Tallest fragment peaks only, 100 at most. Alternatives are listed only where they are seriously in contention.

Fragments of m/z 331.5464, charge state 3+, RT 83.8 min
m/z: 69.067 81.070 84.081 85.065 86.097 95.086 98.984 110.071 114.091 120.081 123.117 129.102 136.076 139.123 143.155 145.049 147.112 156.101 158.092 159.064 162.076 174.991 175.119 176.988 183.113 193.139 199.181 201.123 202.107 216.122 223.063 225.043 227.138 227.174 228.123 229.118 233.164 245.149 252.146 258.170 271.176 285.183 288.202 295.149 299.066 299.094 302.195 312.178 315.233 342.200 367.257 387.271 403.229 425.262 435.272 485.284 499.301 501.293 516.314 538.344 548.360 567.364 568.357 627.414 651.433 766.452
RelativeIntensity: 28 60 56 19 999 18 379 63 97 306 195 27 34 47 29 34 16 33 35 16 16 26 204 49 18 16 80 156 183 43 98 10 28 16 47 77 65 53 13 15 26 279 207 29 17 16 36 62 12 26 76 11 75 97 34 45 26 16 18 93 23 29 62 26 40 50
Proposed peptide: IIDLLIHR
Estimated probability: 99%
Close rivals: none
Formula: C46H81N13O11; Calculated monoisotopic mass: 991.6179 Da; Error: -0.5 ppm; Explained intensity: 35%; Species: Schistosoma mansoni; Measured neutral mass: 991.617 Da
Fragment annotation:
imm L/I: 86.097
imm H: 110.071
y1-NH3: 158.092
y1: 175.119
a2: 199.181
b2: 227.174
y2-NH3: 295.149
y2: 312.178
b3: 342.200
y3: 425.262
y4: 538.344
y5: 651.433
y6: 766.452

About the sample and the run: Species sampled: Schistosoma mansoni. Experimental condition: material: male posterior third (back end); time: adult, 45 days after mouse infection; sex: male. Digestion enzyme: trypsin.